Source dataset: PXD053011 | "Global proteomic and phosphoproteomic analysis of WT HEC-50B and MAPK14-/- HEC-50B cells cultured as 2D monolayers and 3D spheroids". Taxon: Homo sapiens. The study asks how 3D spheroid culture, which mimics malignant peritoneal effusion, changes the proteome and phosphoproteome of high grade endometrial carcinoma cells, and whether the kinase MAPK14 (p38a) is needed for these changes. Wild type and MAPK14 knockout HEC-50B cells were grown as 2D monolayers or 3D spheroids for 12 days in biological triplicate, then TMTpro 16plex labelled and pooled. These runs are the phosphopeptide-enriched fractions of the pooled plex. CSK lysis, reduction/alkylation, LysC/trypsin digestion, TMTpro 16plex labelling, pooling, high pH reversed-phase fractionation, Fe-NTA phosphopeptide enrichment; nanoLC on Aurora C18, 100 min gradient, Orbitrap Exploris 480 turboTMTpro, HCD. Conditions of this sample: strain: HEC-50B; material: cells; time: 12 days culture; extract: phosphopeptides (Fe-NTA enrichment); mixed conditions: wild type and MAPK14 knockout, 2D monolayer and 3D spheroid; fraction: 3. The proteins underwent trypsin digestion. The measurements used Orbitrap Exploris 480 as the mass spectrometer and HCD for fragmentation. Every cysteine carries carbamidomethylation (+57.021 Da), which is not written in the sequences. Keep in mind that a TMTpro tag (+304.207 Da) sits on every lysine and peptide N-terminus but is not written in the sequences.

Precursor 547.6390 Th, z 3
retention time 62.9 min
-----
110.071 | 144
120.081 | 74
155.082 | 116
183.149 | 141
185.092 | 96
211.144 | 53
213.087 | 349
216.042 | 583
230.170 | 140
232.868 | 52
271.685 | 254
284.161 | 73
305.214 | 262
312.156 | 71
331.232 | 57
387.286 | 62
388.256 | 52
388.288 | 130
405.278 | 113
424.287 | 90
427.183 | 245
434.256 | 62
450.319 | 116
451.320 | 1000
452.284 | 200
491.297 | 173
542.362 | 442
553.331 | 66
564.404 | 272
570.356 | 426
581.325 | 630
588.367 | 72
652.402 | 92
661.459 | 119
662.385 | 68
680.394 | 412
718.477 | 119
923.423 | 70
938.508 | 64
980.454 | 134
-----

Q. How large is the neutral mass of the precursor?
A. 1639.895 Da; that is (m/z − 1.00728) times 3.

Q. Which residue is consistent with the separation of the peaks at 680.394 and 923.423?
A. Between the peaks lies a gap of 243.029, matching tyrosine (Y) with phosphorylation, for which the residue mass is 243.030.

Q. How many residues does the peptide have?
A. Residues: 8.

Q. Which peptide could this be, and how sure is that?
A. FEVY[+79.9663]GPIK
Conf.: 99%

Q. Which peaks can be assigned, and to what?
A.
ion	m/z
imm F	120.081
internal GP	155.082
internal PI-CO	183.149
internal PI	211.144
imm Y(ph)	216.042
whole tag	305.214
y3++	331.232
a1	424.287
y1	451.320
b1	452.284
a2	553.331
y2	564.404
b2	581.325
a3	652.402
y3	661.459
b3-H2O	662.385
b3	680.394
y4	718.477
b4	923.423
b5	980.454

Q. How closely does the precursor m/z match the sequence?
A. The calculated value is m/z 547.6363, and the resulting error is +4.9 ppm.

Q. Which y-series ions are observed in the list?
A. y1, y2, y3 and y4.

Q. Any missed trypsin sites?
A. Zero missed sites.

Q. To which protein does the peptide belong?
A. U1 small nuclear ribonucleoprotein 70 kDa (SNRNP70, P08621), residues 123 to 130.